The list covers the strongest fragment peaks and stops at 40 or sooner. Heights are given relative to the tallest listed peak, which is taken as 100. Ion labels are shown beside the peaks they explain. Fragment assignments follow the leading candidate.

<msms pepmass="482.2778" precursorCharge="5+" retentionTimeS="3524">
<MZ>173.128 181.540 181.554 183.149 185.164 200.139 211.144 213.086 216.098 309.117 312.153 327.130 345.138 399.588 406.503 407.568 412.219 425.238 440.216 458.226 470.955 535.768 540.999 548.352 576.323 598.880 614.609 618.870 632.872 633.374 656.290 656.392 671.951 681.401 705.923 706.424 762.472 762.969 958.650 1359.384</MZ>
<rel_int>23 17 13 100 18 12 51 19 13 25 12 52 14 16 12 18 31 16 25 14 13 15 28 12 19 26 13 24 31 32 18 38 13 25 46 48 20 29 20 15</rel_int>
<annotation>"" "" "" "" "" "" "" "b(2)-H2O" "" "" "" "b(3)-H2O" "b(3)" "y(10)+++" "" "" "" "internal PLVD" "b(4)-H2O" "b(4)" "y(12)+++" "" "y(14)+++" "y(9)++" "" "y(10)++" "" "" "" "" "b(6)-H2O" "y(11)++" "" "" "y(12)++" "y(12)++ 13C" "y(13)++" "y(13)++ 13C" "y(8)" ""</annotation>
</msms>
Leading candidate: ETNLESLPLVDTHSKRTLLIK (very likely)
Modified residues: none | Elemental formula: C106H183N29O34 | Calculated monoisotopic mass: 2406.3482 Da | Mass error: +1.8 ppm | Bond coverage: 9 of 20 | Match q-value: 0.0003 | Order not fixed by the main ion series: E1-N3, E5-L7, S14-K21

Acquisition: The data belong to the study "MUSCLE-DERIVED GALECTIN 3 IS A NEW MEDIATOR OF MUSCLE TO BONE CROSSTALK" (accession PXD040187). Species: Mus musculus. For digestion, trypsin was used. The mass spectrometer used for acquisition was Q Exactive.